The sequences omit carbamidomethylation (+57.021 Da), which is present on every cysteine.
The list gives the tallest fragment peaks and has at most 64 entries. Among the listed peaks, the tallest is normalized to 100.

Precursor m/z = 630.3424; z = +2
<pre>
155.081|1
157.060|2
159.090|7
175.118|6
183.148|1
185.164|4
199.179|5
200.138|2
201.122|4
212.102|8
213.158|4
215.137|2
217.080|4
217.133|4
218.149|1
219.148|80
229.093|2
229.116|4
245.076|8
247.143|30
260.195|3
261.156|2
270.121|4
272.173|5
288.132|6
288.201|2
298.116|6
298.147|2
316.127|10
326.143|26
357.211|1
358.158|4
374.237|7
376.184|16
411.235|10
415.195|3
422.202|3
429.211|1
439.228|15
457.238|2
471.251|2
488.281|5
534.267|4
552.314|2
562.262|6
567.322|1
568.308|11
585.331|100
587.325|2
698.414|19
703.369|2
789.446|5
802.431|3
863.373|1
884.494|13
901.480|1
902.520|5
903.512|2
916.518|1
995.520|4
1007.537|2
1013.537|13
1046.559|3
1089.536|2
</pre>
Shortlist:
1. FVEWIPNNIK	0.99
PTMs: none | Molecular formula: C61H90N14O15 | Calculated monoisotopic mass: 1258.6710 Da | Intensity explained: 79% | Bonds covered: 7 of 9 | Observed mass: 1258.670 Da | Order not fixed by the main ion series: F1-V2, I9-K10
Interpreted peaks:
<pre>
155.081|1 ?
157.060|2 ?
159.090|7 imm. W
175.118|6 ?
183.148|1 ?
185.164|4 ?
199.179|5 ?
200.138|2 ?
201.122|4 int VE-CO
212.102|8 int PN
213.158|4 ?
215.137|2 ?
217.080|4 ?
217.133|4 ?
218.149|1 ?
219.148|80 a2
229.093|2 int NN
229.116|4 int VE
245.076|8 ?
247.143|30 b2
260.195|3 y2
261.156|2 ?
270.121|4 ?
272.173|5 ?
288.132|6 int EW-CO
288.201|2 ?
298.116|6 int EW-H2O
298.147|2 ?
316.127|10 int EW
326.143|26 int PNN
357.211|1 y3-NH3
358.158|4 ?
374.237|7 y3
376.184|16 b3
411.235|10 ?
415.195|3 int VEW
422.202|3 ?
429.211|1 int EWI
439.228|15 int IPNN
457.238|2 ?
471.251|2 y4-NH3
488.281|5 y4
534.267|4 a4
552.314|2 ?
562.262|6 b4
567.322|1 ?
568.308|11 y5-NH3
585.331|100 y5
587.325|2 ?
698.414|19 y6
703.369|2 ?
789.446|5 ?
802.431|3 ?
863.373|1 ?
884.494|13 y7
901.480|1 ?
902.520|5 ?
903.512|2 ?
916.518|1 ?
995.520|4 y8-H2O
1007.537|2 ?
1013.537|13 y8
1046.559|3 ?
1089.536|2 ?
</pre>

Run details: Proteins were cut into peptides with trypsin. These spectra were measured on Q Exactive.